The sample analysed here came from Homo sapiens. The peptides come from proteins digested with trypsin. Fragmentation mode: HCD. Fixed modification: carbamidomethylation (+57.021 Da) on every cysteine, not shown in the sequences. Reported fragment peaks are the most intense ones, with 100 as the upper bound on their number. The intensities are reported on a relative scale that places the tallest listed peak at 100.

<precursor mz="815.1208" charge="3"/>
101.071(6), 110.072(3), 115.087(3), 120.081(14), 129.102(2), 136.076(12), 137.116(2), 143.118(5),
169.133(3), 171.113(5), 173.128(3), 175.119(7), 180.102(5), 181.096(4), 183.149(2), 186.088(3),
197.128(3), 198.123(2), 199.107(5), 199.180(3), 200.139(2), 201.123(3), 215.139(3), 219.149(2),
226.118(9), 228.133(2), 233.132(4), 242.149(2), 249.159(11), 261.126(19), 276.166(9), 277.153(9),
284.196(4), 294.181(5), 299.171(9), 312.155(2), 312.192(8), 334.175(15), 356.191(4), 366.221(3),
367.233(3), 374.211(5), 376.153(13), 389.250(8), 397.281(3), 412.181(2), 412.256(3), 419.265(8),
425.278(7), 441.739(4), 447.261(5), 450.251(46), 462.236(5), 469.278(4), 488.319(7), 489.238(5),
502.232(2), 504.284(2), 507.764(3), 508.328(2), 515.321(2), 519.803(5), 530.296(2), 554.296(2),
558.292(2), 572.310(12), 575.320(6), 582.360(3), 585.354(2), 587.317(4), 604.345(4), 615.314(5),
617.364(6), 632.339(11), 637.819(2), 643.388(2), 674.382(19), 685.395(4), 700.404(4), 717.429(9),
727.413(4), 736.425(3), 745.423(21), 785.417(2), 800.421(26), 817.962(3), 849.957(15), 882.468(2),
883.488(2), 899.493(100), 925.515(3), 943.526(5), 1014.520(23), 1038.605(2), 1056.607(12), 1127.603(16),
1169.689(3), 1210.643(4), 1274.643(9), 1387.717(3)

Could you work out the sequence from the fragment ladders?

Precursor m/z 815.1208 at 3+ works out to 2442.341 Da neutral mass.

y-ion ladder, read starting at the C-terminus, from H2O plus a proton (19.018):
y1 175.119: +156.101 = R
y2 276.166: +101.047 = T
y3 389.250: +113.084 = L/I
y4 488.319: +99.069 = V
y5 617.364: +129.045 = E
y6 674.382: +57.018 = G
y8 899.493: +225.111 = a gap (could be P + Q, in either order)
y9 1014.520: +115.027 = D
y10 1127.603: +113.083 = L/I
y11 1274.643: +147.040 = M(+15.99)
y12 1387.717: +113.074 = L/I
From the final y ion to the full peptide (MH+): 1055.63 = residues left unassigned

b series, reading in from the N-terminus, initial value a proton (1.007):
b2 277.153: +276.146 = a gap (could be L/I + Y, in either order)
b3 334.175: +57.022 = G
b4 447.261: +113.086 = L/I
b5 575.320: +128.059 = Q
b6 632.339: +57.019 = G
b7 745.423: +113.084 = L/I
b9 943.526: +198.103 = a gap (could be P + T, in either order)
b10 1056.607: +113.081 = L/I
b11 1169.689: +113.082 = L/I

These steps get as far as <gap 276.146>GLQGL<gap 198.103>LLM[Oxidation]LD<gap 225.111>GEVLTR, leaving the gaps open. Each L may be isoleucine.

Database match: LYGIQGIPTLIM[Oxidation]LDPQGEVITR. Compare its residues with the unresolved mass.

276.146 = LY (calculated 276.147)
198.103 = PT (calculated 198.100)
225.111 = PQ (calculated 225.111)
The whole peptide comes to 2442.319 Da, against 2442.341 measured.

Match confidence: 99%
Annotated peaks: 101.071 is imm. Q, 136.076 is imm. Y, 143.118 is internal GI-CO, 171.113 is internal GI, 175.119 is y1, 181.096 is internal PT-H2O, 186.088 is internal QG, 197.128 is internal TL-H2O, 198.123 is internal PQ-CO, 199.107 is internal PT, 215.139 is internal TL, 226.118 is internal PQ, 233.132 is internal IM[Oxidation]-CO, 242.149 is internal IQ, 249.159 is a2, 261.126 is internal IM[Oxidation], 276.166 is y2, 277.153 is b2, 294.181 is internal IPT-H2O, 299.171 is internal GIQ, 312.192 is internal IPT, 334.175 is b3, 356.191 is internal GIQG, 374.211 is internal LIM[Oxidation], 376.153 is internal M[Oxidation]LD, 389.250 is y3, 412.181 is internal PQGE, 412.256 is internal IQGI, 419.265 is a4, 425.278 is internal IPTL, 441.739 is y8-NH3++, 447.261 is b4, 450.251 is y8++, 462.236 is internal YGIQ, 488.319 is y4, 489.238 is internal IM[Oxidation]LD, 507.764 is y9++, 558.292 is b5-NH3, 572.310 is internal PTLIM[Oxidation], 575.320 is b5, 604.345 is a6, 615.314 is b6-NH3, 617.364 is y5, 632.339 is b6, 637.819 is y11++, 674.382 is y6, 685.395 is internal PTLIM[Oxidation]L, 717.429 is a7, 727.413 is b7-H2O, 745.423 is b7, 785.417 is y7-NH3, 817.962 is y15-CH4SO++, 849.957 is y15++, 882.468 is y8-NH3, 899.493 is y8, 925.515 is b9-H2O, 943.526 is b9, 1014.520 is y9, 1038.605 is b10-H2O, 1056.607 is b10, 1127.603 is y10, 1169.689 is b11, 1210.643 is y11-CH4SO, 1274.643 is y11, 1387.717 is y12